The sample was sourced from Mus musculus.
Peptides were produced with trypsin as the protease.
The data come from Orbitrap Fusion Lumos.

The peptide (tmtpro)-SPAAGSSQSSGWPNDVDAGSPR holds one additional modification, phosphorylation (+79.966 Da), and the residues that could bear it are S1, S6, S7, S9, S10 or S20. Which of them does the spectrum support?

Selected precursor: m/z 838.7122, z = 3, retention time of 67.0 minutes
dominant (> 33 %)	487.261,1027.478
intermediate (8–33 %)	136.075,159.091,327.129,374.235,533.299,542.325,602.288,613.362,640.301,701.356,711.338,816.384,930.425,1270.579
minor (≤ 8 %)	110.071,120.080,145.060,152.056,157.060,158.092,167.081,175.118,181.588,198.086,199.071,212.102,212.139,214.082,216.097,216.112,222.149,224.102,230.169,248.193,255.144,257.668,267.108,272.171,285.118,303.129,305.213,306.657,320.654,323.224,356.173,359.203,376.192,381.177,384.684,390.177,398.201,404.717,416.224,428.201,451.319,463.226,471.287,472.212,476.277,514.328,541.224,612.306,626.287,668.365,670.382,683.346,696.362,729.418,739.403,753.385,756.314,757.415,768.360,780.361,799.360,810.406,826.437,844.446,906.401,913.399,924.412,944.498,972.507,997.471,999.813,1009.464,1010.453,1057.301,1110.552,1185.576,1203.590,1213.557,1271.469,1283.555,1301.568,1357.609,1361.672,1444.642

With the modification at S1, the peptide reads (tmtpro)-S(ph)PAAGSSQSSGWPNDVDAGSPR. The site that agrees with b3 at 640.301, b4 at 711.338 and b5 at 768.360 is S1 and not S6. Looking at b3 at 640.301, b4 at 711.338 and b5 at 768.360, the match is with S1, not with S7. Localization to S1 is in line with b3 at 640.301, b4 at 711.338 and b5 at 768.360; localization to S9 is not.

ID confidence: 0.99
Peak identities: y1 175.12, y2 272.17, y3 359.20, y4 416.22, y5 487.26, y6 602.29, y7 701.36, y8 816.38, y9 930.43, y10 1027.48, y11 1213.56, y12 1270.58, y13 1357.61, y14 1444.64, b1 472.21, b3 640.30, b4 711.34, b5 768.36, b11 1301.57, y1-17 158.09, y2-17 255.14, y7-18 683.35, y8-17 799.36, y9-17 913.40, y10-18 1009.46, y10-17 1010.45, b2-98 471.29, b3-98 542.33, b4-98 613.36, b5-98 670.38, b6-98 757.42, b7-98 844.45, b7-18 924.41, b8-98 972.51, b11-98 1203.59, b11-18 1283.56, a3 612.31, int GS 145.06, int SQ-18 198.09, int PN 212.10, int SQ 216.10, int SSQ-18 285.12, int SSQ 303.13, int PND 327.13, int PNDVD 541.22, imm W 159.09, intact tag 305.21